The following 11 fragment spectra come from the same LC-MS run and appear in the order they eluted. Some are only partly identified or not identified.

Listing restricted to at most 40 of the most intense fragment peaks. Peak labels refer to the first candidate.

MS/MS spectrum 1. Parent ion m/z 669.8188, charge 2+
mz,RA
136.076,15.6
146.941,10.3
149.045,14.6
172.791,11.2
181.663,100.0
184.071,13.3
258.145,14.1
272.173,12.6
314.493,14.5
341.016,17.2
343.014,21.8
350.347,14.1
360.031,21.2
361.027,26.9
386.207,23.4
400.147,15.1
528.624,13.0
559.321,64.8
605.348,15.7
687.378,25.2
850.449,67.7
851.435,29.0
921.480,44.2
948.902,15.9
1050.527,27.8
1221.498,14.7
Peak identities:
- 559.321: y5
- 687.378: y6
- 850.449: y7
- 921.480: y8
- 1050.527: y9
- 258.145: y2-NH3
- 386.207: y3-NH3
- 184.071: b3-H2O
- 400.147: b5-H2O
- 136.076: imm. Y
Plausible peptides:
1) GSGSEAYQGVQQK: fairly confident, 90%
Theoretical neutral mass: 1337.6212 Da
Backbone bonds with an ion: 5 of 12
Residues the ladder does not order: G1-S4, G9-K13

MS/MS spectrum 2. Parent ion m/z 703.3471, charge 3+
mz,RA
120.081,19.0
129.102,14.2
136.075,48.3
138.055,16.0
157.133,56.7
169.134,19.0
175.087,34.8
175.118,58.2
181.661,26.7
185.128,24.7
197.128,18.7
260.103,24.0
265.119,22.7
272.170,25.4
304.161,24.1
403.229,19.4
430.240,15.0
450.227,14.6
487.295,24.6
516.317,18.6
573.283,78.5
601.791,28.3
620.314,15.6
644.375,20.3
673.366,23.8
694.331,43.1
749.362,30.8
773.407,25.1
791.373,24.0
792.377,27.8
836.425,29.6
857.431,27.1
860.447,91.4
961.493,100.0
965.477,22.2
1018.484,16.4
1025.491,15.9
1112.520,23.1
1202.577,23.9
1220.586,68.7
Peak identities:
- 175.118: y1
- 430.240: y4
- 673.366: y7
- 836.425: y8
- 965.477: y9
- 185.128: b2
- 157.133: a2
- 136.075: imm. Y
Plausible peptides:
1) LANLC(cam)QQAAATEYVSGPSAR as its M+1 isotope: fairly confident, 90%
Theoretical neutral mass: 2106.0164 Da
Backbone bonds with an ion: 6 of 19
Residues the ladder does not order: L1-A2, N3-T11, V14-G16, P17-A19

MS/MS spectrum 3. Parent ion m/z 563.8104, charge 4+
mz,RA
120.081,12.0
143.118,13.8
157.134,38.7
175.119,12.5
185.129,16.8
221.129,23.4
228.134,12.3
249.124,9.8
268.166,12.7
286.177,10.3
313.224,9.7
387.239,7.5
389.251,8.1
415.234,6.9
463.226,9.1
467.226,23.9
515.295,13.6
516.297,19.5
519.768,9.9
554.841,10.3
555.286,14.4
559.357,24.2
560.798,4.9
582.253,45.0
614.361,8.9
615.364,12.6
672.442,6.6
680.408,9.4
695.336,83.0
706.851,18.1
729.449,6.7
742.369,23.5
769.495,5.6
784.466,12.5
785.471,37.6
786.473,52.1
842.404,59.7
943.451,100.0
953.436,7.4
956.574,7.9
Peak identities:
- 175.119: y1
- 389.251: y3
- 559.357: y5
- 672.442: y6
- 769.495: y7
- 560.798: b11^2
- 706.851: b13^2
- 742.369: b14^2
Plausible peptides:
1) SLSGHVTRPGQYEAPLGITLR: fairly confident, 90%
Theoretical neutral mass: 2251.2073 Da
Backbone bonds with an ion: 7 of 20
Residues the ladder does not order: S1-Q11, Y12-E13, G17-I18, T19-L20

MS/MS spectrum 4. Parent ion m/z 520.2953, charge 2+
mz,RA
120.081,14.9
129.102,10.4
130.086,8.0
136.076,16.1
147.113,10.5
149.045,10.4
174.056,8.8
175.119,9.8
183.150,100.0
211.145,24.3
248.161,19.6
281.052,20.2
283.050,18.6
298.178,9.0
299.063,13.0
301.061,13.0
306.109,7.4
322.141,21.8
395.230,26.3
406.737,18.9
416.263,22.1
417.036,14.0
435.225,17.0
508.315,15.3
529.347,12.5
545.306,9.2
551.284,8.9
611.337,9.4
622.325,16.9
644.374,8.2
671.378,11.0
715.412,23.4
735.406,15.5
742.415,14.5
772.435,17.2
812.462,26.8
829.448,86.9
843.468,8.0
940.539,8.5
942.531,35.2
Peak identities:
- 147.113: y1
- 248.161: y2
- 395.230: y3
- 508.315: y4
- 671.378: y5
- 742.415: y6
- 829.448: y7
- 942.531: y8
- 211.145: b2
- 298.178: b3
- 129.102: y1-H2O
- 130.086: y1-NH3
- 183.150: a2
- 322.141: int(SAY)
- 435.225: int(LSAY)
- 120.081: imm. F
- 136.076: imm. Y
Plausible peptides:
1) PLSAYLFTK: confident, 99%
Theoretical neutral mass: 1038.5750 Da
Backbone bonds with an ion: 8 of 8
Residues the ladder does not order: none

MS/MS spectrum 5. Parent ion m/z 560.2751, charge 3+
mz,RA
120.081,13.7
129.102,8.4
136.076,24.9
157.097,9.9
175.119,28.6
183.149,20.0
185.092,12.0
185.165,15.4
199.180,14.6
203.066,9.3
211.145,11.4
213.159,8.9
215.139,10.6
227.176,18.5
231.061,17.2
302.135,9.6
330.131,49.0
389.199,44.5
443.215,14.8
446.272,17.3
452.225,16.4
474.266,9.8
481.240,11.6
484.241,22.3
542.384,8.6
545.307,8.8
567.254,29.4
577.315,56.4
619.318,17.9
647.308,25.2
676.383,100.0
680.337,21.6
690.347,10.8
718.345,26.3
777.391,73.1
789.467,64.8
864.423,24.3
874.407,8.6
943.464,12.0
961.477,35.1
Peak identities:
- 175.119: y1
- 452.225: y3
- 567.254: y4
- 680.337: y5
- 777.391: y6
- 389.199: y6^2
- 864.423: y7
- 961.477: y8
- 481.240: y8^2
- 211.145: b2
- 484.241: b5
- 647.308: b6
- 718.345: b7
- 943.464: y8-H2O
- 183.149: a2
- 690.347: a7
- 157.097: int(PS-CO)
- 185.092: int(PS)
- 136.076: imm. Y
Plausible peptides:
1) PLSGEYAPSPLDW(kyn)SR: fairly confident, 90%
Theoretical neutral mass: 1677.7999 Da
Backbone bonds with an ion: 10 of 14
Residues the ladder does not order: P1-L2, S3-E5, W13-S14

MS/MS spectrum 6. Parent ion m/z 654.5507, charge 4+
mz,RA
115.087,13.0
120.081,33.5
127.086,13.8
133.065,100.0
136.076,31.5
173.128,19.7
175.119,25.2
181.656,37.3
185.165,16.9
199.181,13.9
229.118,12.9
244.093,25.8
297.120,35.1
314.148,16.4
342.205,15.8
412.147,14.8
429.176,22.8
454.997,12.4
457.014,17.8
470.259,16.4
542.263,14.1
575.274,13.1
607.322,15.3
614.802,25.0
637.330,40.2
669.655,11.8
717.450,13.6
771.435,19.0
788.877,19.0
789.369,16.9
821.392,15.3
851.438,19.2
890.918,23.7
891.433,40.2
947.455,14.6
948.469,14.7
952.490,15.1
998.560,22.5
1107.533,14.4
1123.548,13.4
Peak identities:
- 175.119: y1
- 607.322: y5
- 891.433: y7
- 614.802: y10^2
- 788.877: y13^2
- 575.274: y14^3
- 890.918: y15^2
- 947.455: y16^2
- 297.120: b4-H2O
- 412.147: b5-H2O
- 115.087: a2
- 244.093: int(AGD)
- 120.081: imm. F
- 136.076: imm. Y
Plausible peptides:
1) AAGDDYQLGFANYHAEFHGFVER as its M+1 isotope: fairly confident, 90%
Theoretical neutral mass: 2613.1673 Da
Backbone bonds with an ion: 8 of 22
Residues the ladder does not order: A1-Q7, A11-Y13, H14-E16, F17-H18, G19-E22

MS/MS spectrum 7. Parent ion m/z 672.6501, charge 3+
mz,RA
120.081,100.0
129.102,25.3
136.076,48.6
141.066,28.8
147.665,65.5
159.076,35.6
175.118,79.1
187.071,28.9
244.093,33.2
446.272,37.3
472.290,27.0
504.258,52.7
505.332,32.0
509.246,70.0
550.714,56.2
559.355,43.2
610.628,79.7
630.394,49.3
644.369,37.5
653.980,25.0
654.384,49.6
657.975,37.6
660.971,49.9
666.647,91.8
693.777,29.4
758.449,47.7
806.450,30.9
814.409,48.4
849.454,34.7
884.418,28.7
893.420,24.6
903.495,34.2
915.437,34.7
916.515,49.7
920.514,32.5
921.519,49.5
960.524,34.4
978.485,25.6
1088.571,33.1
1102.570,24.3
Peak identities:
- 175.118: y1
- 446.272: y4
- 559.355: y5
- 630.394: y6
- 758.449: y7
- 916.515: y9
- 915.437: y18^2
- 610.628: y18^3
- 187.071: b2
- 244.093: b3
- 159.076: a2
- 666.647: prec-H2O^3
- 120.081: imm. F
Plausible peptides:
1) GEGFDTAVIGDGTQALTAVR with a calcium ion in place of two protons (+37.947 Da); the site is not settled: tentative, 40%
2) none of these: tentative, 60%

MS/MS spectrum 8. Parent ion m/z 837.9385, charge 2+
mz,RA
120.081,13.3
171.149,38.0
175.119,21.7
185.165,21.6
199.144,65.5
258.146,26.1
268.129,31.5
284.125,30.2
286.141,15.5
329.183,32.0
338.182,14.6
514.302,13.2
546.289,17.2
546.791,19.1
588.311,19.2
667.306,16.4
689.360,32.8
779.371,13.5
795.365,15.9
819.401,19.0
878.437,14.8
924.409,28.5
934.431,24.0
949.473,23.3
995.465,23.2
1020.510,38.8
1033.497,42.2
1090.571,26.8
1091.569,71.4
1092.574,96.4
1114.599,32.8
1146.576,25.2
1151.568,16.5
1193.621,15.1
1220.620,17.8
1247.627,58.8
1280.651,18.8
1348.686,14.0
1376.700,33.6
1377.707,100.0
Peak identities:
- 175.119: y1
- 514.302: y4
- 819.401: y6
- 934.431: y7
- 1033.497: y8
- 1146.576: y9
- 1247.627: y10
- 258.146: b3
- 329.183: b4
Plausible peptides:
1) TGVAVTLVDW(kyn)DELPR: fairly confident, 85%
2) none of these: doubtful, 15%
Theoretical neutral mass: 1673.8625 Da
Backbone bonds with an ion: 9 of 14
Residues the ladder does not order: T1-V3, W10-D11, E12-P14

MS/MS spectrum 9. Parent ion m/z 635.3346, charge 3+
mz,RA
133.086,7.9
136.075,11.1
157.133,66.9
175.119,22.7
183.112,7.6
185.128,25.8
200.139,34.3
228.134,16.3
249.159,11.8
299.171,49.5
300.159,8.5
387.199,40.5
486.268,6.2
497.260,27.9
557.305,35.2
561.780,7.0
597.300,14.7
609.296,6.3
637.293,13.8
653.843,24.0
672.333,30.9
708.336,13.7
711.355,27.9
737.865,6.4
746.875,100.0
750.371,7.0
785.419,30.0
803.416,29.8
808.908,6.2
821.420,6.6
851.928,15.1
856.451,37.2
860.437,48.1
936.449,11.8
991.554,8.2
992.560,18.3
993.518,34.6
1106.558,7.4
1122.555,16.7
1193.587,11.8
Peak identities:
- 175.119: y1
- 387.199: y3
- 486.268: y4
- 557.305: y5
- 672.333: y6
- 785.419: y7
- 856.451: y8
- 993.518: y9
- 497.260: y9^2
- 1122.555: y10
- 561.780: y10^2
- 1193.587: y11
- 597.300: y11^2
- 653.843: y12^2
- 711.355: y13^2
- 746.875: y14^2
- 803.416: y15^2
- 860.437: y16^2
- 185.128: b2
- 299.171: b3
- 737.865: y14-H2O^2
- 851.928: y16-NH3^2
- 157.133: a2
- 200.139: int(LN-CO)
- 228.134: int(LN)
Plausible peptides:
1) ALNIADLAEHAIDAVPDR: confident, 99%
Theoretical neutral mass: 1902.9799 Da
Backbone bonds with an ion: 15 of 17
Residues the ladder does not order: A1-L2, P16-D17

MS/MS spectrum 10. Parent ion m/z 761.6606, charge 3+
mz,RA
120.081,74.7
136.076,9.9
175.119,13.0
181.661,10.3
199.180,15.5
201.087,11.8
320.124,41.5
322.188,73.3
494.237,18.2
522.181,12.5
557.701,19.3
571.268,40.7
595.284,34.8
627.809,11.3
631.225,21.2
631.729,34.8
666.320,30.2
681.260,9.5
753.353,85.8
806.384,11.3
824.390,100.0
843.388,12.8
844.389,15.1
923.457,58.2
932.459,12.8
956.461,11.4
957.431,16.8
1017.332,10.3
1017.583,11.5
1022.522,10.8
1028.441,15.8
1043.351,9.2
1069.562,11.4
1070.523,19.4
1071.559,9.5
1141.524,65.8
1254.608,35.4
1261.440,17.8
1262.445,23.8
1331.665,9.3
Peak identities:
- 175.119: y1
- 322.188: y2
- 494.237: y4
- 595.284: y5
- 666.320: y6
- 753.353: y7
- 824.390: y8
- 923.457: y9
- 1022.522: y10
- 1261.440: b11
- 806.384: y8-H2O
- 1043.351: b9-H2O
- 199.180: a2
- 201.087: int(AE)
- 320.124: int(GDF)
- 120.081: imm. F
- 1262.445: b11 iso1
Plausible peptides:
1) LLDSSDEFTAEVVASATGDFR plus an iron(III) ion in place of three protons (+52.911 Da), site not determined: tentative, 40%
2) none of these: tentative, 60%

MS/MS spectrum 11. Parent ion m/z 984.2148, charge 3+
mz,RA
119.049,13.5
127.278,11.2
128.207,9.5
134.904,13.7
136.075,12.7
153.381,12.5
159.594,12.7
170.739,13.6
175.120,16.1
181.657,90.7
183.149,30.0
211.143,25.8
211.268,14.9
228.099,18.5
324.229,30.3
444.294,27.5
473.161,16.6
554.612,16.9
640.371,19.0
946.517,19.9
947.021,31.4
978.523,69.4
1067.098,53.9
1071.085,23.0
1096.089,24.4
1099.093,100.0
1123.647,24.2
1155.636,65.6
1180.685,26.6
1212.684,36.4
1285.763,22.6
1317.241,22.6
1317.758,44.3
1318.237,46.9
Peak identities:
- 175.120: y1
- 444.294: y4
- 978.523: y18^2
- 1099.093: y21^2
- 1155.636: y22^2
- 1317.241: y25^2
- 640.371: b7
- 946.517: y18-CH4SO^2
- 1067.098: y21-CH4SO^2
- 228.099: b3-H2O
- 324.229: int(PIL)
- 947.021: y18-CH4SO^2 iso1
Plausible peptides:
1) SGTAPILLGALPFDVSRPAALM(ox)VPDGVLR as its M+1 isotope: tentative, 60%
2) none of these: tentative, 40%

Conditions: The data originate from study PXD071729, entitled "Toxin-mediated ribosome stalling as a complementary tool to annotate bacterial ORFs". Organism of origin: Mycobacterium tuberculosis H37Rv. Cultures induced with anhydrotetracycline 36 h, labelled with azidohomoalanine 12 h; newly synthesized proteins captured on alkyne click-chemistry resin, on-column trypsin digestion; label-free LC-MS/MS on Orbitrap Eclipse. Proteins were subjected to digestion with trypsin. MS/MS acquired on Orbitrap Eclipse.